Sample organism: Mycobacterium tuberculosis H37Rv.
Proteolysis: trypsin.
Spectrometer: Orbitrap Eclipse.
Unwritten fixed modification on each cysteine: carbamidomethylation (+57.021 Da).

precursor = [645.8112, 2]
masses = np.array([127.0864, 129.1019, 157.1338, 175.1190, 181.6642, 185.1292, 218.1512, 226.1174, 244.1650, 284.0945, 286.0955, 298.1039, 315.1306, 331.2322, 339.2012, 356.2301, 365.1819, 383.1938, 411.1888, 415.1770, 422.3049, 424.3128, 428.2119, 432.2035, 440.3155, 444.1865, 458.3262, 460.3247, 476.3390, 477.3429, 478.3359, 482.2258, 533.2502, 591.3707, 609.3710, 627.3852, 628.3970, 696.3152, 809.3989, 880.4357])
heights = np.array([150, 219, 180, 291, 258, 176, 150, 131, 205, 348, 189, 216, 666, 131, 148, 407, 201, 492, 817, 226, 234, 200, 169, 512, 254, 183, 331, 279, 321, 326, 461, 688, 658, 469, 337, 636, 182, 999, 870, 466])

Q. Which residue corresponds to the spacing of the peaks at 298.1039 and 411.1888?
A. That is a gap of 113.0849, so it matches leucine or isoleucine (L/I) (residue mass 113.0841).

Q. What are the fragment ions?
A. 157.13 internal LA-28, 175.12 y1, 185.13 internal LA, 298.10 b3, 383.19 a4, 411.19 b4, 415.18 y3-17, 432.20 y3, 482.23 b5, 533.25 y4, 696.32 y5, 809.40 y6, 880.44 y7

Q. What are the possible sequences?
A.
- (pyro)-QGELALYTPCR [high, 99%]

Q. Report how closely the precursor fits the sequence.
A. The computed m/z is 645.8110; the error is therefore +0.3 ppm.

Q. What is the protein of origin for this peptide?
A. 3-methyl-2-oxobutanoate dehydrogenase subunit alpha (bkdA, P9WIS3), residues 67 to 77.